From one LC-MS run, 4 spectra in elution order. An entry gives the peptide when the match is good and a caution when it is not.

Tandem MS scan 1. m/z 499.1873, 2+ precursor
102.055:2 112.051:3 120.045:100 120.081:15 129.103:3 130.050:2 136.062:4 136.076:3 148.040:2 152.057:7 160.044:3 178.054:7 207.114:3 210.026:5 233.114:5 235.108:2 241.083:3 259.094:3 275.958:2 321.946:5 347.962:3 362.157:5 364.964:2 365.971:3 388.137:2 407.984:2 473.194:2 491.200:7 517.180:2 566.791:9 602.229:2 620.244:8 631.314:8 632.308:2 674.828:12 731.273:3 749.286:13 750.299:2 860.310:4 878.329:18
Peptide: EEEEEDAF
Confidence in the match: 25%
Fragment annotation:
102.055 2 a1
112.051 3 ?
120.045 100 ?
120.081 15 imm F
129.103 3 ?
130.050 2 ?
136.062 4 ?
136.076 3 ?
148.040 2 ?
152.057 7 ?
160.044 3 ?
178.054 7 ?
207.114 3 ?
210.026 5 ?
233.114 5 ?
235.108 2 ?
241.083 3 b2-H2O
259.094 3 b2
275.958 2 ?
321.946 5 ?
347.962 3 ?
362.157 5 ?
364.964 2 ?
365.971 3 ?
388.137 2 b3
407.984 2 ?
473.194 2 ?
491.200 7 ?
517.180 2 b4
566.791 9 ?
602.229 2 ?
620.244 8 ?
631.314 8 ?
632.308 2 ?
674.828 12 ?
731.273 3 ?
749.286 13 ?
750.299 2 ?
860.310 4 ?
878.329 18 ?

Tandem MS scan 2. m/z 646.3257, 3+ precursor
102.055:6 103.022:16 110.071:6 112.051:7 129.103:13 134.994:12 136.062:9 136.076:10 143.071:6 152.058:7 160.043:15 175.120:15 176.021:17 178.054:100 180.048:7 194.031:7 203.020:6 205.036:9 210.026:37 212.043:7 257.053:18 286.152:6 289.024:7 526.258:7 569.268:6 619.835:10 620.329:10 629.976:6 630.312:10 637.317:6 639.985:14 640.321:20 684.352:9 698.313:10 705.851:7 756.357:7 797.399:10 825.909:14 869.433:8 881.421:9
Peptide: [Carbamyl]-SRGPEEVNRLTESTYR
Confidence in the match: 80%
Fragment annotation:
102.055 6 imm E
103.022 16 ?
110.071 6 ?
112.051 7 ?
129.103 13 ?
134.994 12 ?
136.062 9 ?
136.076 10 imm Y
143.071 6 ?
152.058 7 ?
160.043 15 ?
175.120 15 y1
176.021 17 ?
178.054 100 ?
180.048 7 ?
194.031 7 ?
203.020 6 ?
205.036 9 ?
210.026 37 ?
212.043 7 ?
257.053 18 ?
286.152 6 ?
289.024 7 ?
526.258 7 y4
569.268 6 ?
619.835 10 y10(2+)
620.329 10 ?
629.976 6 ?
630.312 10 ?
637.317 6 ?
639.985 14 ?
640.321 20 prec-H2O(3+)
684.352 9 y11(2+)
698.313 10 ?
705.851 7 ?
756.357 7 y6
797.399 10 y13(2+)
825.909 14 y14(2+)
869.433 8 y7
881.421 9 ?

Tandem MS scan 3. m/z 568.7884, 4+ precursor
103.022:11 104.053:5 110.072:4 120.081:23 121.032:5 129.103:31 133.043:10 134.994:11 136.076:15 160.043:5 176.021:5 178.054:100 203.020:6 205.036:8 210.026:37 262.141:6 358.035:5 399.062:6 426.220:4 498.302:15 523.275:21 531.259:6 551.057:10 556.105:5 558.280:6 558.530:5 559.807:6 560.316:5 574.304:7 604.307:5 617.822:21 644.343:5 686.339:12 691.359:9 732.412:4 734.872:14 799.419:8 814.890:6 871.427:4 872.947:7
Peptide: [Carbamyl]-MKVELC[Carbamidomethyl]SFSGYKIYPGHGR
Confidence in the match: 80%
Fragment annotation:
103.022 11 ?
104.053 5 imm M
110.072 4 imm H
120.081 23 imm F
121.032 5 ?
129.103 31 ?
133.043 10 imm C(cam)
134.994 11 ?
136.076 15 imm Y
160.043 5 ?
176.021 5 ?
178.054 100 ?
203.020 6 ?
205.036 8 ?
210.026 37 ?
262.141 6 y5(2+)
358.035 5 ?
399.062 6 ?
426.220 4 y4
498.302 15 ?
523.275 21 y5
531.259 6 b4
551.057 10 ?
556.105 5 ?
558.280 6 ?
558.530 5 ?
559.807 6 ?
560.316 5 ?
574.304 7 y10(2+)
604.307 5 ?
617.822 21 y11(2+)
644.343 5 b5
686.339 12 y6
691.359 9 y12(2+)
732.412 4 ?
734.872 14 y13(2+)
799.419 8 y7
814.890 6 y14(2+)
871.427 4 y15(2+)
872.947 7 ?

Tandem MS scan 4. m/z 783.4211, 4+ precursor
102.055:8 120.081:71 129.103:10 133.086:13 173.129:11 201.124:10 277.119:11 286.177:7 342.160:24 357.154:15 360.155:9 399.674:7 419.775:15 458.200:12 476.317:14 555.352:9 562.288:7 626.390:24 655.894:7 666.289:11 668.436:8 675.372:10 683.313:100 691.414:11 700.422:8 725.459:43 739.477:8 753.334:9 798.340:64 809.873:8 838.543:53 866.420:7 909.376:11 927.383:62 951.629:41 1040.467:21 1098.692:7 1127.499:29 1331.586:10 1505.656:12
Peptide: AVKDLVVLLFETALLSSGFSLEDPQTHSN
Confidence in the match: 99%
Modified residues: none | Elemental formula: C141H224N34O46
Fragment annotation:
102.055 8 imm E
120.081 71 imm F
129.103 10 ?
133.086 13 ?
173.129 11 LS-CO internal
201.124 10 LS internal
277.119 11 FE internal
286.177 7 TAL internal
342.160 24 y6(2+)
357.154 15 y3
360.155 9 ?
399.674 7 y7(2+)
419.775 15 b8(2+)
458.200 12 y4
476.317 14 b9(2+)
555.352 9 ?
562.288 7 ?
626.390 24 b6
655.894 7 b12-H2O(2+)
666.289 11 ?
668.436 8 ?
675.372 10 ?
683.313 100 y6
691.414 11 b13-H2O(2+)
700.422 8 b13(2+)
725.459 43 b7
739.477 8 ?
753.334 9 y14(2+)
798.340 64 y7
809.873 8 y15(2+)
838.543 53 b8
866.420 7 y16(2+)
909.376 11 y8-H2O
927.383 62 y8
951.629 41 b9
1040.467 21 y9
1098.692 7 b10
1127.499 29 y10
1331.586 10 y12
1505.656 12 y14

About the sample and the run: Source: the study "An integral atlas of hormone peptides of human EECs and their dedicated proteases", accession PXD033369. The sample analysed here came from Homo sapiens. Lysates: urea lysis, methanol/chloroform peptide extraction; supernatants acidified. Reduction/alkylation, Oasis HLB SPE. Nano-LC C18 (Poroshell 50 cm), 95 min gradient, Orbitrap Exploris 480 DDA, stepped HCD. The proteins had been digested by trypsin. Source instrument: Orbitrap Exploris 480.